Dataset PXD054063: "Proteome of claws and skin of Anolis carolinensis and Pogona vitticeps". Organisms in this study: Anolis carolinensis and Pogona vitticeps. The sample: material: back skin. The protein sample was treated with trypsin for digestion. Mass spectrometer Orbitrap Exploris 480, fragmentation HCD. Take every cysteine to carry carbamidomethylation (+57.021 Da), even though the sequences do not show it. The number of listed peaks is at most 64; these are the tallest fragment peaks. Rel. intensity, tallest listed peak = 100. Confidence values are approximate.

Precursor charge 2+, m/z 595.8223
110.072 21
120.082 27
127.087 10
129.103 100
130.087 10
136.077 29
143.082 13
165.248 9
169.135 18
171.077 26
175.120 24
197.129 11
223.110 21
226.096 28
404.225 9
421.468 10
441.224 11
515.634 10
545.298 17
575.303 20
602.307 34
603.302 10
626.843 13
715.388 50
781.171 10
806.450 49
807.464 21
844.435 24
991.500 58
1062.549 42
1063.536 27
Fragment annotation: y8 991.50 | y6 715.39 | y9 1062.55 | y5 602.31 | F immonium 120.08 | y7 844.44 | y1 175.12 | y3-NH3 441.22
First choice: KAFELGSPWR
Posterior probability: 0.50
Other possibilities: KAFEIGSPWR 0.50
I/L variants: identical fragment masses.